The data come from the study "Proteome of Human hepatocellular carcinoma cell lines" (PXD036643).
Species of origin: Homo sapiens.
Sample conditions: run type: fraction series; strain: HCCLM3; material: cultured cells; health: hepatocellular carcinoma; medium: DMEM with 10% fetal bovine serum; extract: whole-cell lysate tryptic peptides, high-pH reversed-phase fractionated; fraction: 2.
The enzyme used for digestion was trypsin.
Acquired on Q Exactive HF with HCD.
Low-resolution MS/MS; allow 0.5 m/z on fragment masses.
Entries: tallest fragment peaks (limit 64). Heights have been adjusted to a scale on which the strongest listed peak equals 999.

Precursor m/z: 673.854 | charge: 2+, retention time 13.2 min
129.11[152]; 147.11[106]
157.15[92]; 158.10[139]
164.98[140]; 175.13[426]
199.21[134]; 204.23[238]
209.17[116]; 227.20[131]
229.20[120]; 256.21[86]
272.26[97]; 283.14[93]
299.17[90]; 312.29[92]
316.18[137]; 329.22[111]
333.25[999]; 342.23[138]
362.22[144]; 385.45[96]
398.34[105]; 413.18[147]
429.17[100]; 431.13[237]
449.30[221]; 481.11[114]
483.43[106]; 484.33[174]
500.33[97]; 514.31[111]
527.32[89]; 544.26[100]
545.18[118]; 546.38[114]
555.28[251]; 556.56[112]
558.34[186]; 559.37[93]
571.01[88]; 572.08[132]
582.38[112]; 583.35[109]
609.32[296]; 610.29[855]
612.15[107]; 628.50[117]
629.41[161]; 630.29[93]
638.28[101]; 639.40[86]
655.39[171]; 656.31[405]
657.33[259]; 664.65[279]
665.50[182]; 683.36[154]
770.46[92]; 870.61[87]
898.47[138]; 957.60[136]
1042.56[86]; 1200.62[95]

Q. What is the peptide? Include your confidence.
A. RDVIAQSQSGTGK, probability 99%

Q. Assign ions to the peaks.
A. 147.11 -> y1, 204.23 -> y2, 362.22 -> y4, 449.30 -> y5, 272.26 -> b2, 484.33 -> b4, 555.28 -> b5, 683.36 -> b6, 770.46 -> b7, 898.47 -> b8, 1042.56 -> b10, 1200.62 -> b12, 527.32 -> a5, 655.39 -> a6, 129.11 -> a1 or y1-H2O

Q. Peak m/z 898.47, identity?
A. Ion b8 is the peak at m/z 898.47: the first 8 residues (RDVIAQSQ), charge 1+.

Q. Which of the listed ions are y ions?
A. y1, y2, y4 and y5.

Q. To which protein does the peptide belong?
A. Eukaryotic initiation factor 4A-III (EIF4A3, P38919), residues 76 to 88.

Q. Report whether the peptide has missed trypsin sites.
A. 1 found, after R1.